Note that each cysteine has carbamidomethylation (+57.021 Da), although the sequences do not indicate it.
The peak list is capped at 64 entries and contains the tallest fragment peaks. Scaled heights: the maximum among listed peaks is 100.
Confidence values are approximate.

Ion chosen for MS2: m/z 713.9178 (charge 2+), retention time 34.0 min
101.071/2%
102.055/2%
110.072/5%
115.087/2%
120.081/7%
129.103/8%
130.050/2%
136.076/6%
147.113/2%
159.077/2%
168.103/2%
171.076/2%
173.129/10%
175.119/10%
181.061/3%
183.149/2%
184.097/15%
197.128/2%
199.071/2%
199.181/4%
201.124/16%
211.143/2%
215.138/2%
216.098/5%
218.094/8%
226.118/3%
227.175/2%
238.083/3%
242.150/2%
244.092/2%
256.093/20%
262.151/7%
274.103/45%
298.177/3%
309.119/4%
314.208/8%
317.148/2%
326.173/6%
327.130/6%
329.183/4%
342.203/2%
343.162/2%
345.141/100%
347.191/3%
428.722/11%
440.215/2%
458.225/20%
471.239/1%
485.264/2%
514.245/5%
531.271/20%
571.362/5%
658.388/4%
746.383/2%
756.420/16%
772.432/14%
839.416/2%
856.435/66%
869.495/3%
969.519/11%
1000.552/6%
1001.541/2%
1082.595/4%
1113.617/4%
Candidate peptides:
* SLLLK[Succinyl]NSPLVSR [90%]
Calculated monoisotopic mass: 1425.8191 Da
Precursor error: +1.3 ppm
Intensity explained: 15%
Cleavages seen: 8 of 11
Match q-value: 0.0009
Protein match: Malate dehydrogenase, mitochondrial (Mdh2, P08249)
Position in protein: 41-52
Precursor neutral mass: 1425.821 Da
Stretches of unproven order: S1-L2, P8-V10
Peak assignments: 175.119 y1, 262.151 y2, 571.362 y5, 658.388 y6, 772.432 y7, 1000.552 y8, 1113.617 y9, 201.124 b2, 314.208 b3, 173.129 a2

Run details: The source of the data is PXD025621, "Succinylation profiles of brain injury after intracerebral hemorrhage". Source organism: Mus musculus. Brain tissue lysed in urea buffer with nicotinamide and trichostatin A, trypsin-digested, succinyllysine peptides enriched with antibody beads, C18 ZipTip desalting; EASY-nLC 1200 reverse-phase gradient, Q Exactive HF(-X) data-dependent HCD, label-free quantification. Experimental condition: strain: C57BL/6; material: brain tissue; treatment: sham (saline injection); time: 3 days after surgery; extract: succinyllysine-enriched peptides. enzyme=trypsin. Mass spectrometer Q Exactive HF, fragmentation HCD.